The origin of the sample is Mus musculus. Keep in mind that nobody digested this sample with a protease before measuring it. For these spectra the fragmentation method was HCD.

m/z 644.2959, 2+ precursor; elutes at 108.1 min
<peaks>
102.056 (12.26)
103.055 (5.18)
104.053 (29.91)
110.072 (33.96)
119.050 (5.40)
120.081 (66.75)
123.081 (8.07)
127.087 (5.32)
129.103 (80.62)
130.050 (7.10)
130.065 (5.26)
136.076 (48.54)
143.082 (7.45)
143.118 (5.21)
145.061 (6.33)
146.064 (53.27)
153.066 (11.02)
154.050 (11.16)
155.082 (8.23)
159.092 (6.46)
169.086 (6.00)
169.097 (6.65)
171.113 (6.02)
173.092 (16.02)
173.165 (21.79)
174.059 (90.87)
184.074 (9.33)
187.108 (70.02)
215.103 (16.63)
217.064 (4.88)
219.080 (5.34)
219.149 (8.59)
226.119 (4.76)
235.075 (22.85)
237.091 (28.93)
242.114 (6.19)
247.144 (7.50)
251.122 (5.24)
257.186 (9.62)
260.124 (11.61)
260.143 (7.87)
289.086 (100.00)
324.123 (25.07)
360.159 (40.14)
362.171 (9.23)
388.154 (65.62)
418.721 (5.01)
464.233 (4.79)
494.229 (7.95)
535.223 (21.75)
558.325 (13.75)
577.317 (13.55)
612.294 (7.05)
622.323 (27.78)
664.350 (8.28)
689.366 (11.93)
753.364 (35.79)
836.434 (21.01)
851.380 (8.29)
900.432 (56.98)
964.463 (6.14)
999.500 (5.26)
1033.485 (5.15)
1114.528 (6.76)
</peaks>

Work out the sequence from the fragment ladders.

Precursor: m/z 644.2959; charge: 2+; neutral mass: 1286.577 Da.

y ladder as read from the C-terminus, with water plus a proton (19.018) as the base:
y2 237.091: +218.073 = a mass that would fit A + M(+15.99), or M + S
y3 324.123: +87.032 = S
y5 494.229: +170.106 = a mass that would fit A + V, or G + L/I
y6 622.323: +128.094 = K
y7 753.364: +131.041 = M
y8 900.432: +147.068 = F
y9 999.500: +99.068 = V
y10 1114.528: +115.028 = D
Last y ion to whole peptide (MH+): 173.06 = M with the terminal +42.01

With a proton (1.007) as the starting point, the b ladder from the N-terminus reads:
b1 174.059: +173.052 = M with the terminal +42.01
b2 289.086: +115.027 = D
b3 388.154: +99.068 = V
b4 535.223: +147.069 = F
b 851.380: +316.157 = residues not identified by this step
b 964.463: +113.083 = L/I
From: last b ion; to: whole peptide (MH+ - H2O); difference: 305.11 = residues not identified by this step

Joining the ladders at b 851.380 and y 494.229: 57.02 = G

Combined: (+42.01)-MDVFMKGLS<218.073>. These steps give only the mass of each gap. L is written for L/I.

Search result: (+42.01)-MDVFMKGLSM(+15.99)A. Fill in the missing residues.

Gap 218.073 -> M(+15.99)A (218.073)
Peptide mass: 1286.571 Da (calculated).

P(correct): 0.99
Ions assigned: 289.09 -> b2, 174.06 -> b1, 187.11 -> internal DV-CO, 120.08 -> imm(F), 388.15 -> b3, 900.43 -> y8, 146.06 -> a1, 360.16 -> a3, 753.36 -> y7, 104.05 -> imm(M), 237.09 -> y2, 622.32 -> y6, 324.12 -> y3, 235.08 -> internal SM(+15.99), 535.22 -> b4, 836.43 -> y8-CH4SO, 215.10 -> internal DV, 173.09 -> y2-CH4SO, 558.33 -> y6-CH4SO, 689.37 -> y7-CH4SO, 260.12 -> y3-CH4SO, 362.17 -> internal DVF, 219.15 -> internal VF-CO, 851.38 -> b7, 494.23 -> y5, 260.14 -> internal MK, 247.14 -> internal VF, 612.29 -> p-CH4SO^2, 1114.53 -> y10, 964.46 -> b8, 171.11 -> internal GL, 219.08 -> y2-H2O, 999.50 -> y9, 143.12 -> internal GL-CO, 1033.49 -> b9-H2O, 217.06 -> internal SM(+15.99)-H2O, 464.23 -> internal FMKG